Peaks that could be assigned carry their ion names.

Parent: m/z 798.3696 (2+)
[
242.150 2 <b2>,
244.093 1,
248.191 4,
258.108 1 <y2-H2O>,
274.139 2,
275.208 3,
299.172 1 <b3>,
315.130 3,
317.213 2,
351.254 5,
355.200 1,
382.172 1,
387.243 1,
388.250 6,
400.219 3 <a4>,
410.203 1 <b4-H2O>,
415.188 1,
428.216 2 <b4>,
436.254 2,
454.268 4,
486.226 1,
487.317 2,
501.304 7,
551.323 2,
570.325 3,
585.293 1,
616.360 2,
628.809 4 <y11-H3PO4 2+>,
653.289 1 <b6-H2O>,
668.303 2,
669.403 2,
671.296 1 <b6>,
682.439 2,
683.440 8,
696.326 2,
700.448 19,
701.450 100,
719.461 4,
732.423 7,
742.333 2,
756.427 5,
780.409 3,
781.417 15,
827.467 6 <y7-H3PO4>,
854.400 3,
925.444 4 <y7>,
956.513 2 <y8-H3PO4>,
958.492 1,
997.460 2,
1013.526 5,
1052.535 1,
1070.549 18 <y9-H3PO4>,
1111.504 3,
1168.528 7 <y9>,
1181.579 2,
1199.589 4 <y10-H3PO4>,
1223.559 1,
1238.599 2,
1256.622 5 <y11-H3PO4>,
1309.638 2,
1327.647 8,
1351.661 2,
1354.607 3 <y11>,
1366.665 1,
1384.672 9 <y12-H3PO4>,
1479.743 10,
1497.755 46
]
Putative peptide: LQGENEKLLS(+79.97)QQE (99%)
Modifications: phosphorylation on S10
Elemental formula: C63H107N18O28P
Calculated monoisotopic mass: 1594.7240 Da
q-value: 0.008
From protein: GRIP and coiled-coil domain-containing protein 2 (GCC2, Q8IWJ2)
Location: 540-552
Cleavage: one end was not made by the enzyme

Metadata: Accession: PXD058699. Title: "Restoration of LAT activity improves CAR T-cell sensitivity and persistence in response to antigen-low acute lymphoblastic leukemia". Source organism: Homo sapiens. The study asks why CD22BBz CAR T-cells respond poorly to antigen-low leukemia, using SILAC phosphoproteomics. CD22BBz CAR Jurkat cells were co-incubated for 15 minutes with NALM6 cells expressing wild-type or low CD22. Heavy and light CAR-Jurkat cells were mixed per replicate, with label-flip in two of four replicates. The digesting enzyme was trypsin. Source instrument: Q Exactive HF-X. Where isotope peaks gave a fragment's charge, it was converted to its singly charged m/z.